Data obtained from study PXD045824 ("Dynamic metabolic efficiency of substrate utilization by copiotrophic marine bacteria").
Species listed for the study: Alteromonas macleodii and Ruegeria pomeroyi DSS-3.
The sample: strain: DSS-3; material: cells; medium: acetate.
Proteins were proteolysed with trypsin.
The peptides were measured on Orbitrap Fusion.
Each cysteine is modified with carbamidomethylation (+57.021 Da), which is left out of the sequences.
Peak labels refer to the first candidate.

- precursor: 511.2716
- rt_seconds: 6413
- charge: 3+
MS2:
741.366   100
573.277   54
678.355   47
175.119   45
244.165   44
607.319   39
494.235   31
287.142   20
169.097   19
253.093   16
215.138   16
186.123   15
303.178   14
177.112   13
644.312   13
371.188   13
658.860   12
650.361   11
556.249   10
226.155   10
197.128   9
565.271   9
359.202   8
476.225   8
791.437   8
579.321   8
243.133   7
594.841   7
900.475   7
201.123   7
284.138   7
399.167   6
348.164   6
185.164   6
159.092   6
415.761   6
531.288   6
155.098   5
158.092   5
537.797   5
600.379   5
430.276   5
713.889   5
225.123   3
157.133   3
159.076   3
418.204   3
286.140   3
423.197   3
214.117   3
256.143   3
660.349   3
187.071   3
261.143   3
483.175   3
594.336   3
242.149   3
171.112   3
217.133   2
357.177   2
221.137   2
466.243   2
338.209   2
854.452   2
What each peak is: y6 (741.37), y4 (573.28), b7 (678.36), y1 (175.12), b6 (607.32), b5 (494.24), y4^2 (287.14), PA internal (169.10), b2 (253.09), y5 (644.31), y6^2 (371.19), a7 (650.36), y4-17 (556.25), y3 (476.23), b8 (791.44), a6 (579.32), PW internal (284.14), PWD internal (399.17), b3-18 (348.16), imm. W (159.09), y1-17 (158.09), DLG internal (286.14), b4 (423.20), PW-28 internal (256.14), b7-18 (660.35), LGA internal (242.15), LG internal (171.11), DLGA internal (357.18), a5 (466.24), y7 (854.45)
Candidate: HDLGALALPAPWDR
Match probability: 99%
Next best: none close
Precursor error: -0.9 ppm | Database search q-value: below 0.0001 | Protein match: Phosphoglycerate mutase family protein (SPO0552, Q5LVZ2) | Location: 34-47 | Measured neutral mass: 1530.793 Da
Further peaks fit a co-eluting peptide: TGLRTLEEVLDARG, 3+, precursor 510.61. Ions: b2 (159.08), y3 (303.18), y4 (418.20), y5 (531.29), b8 (900.48)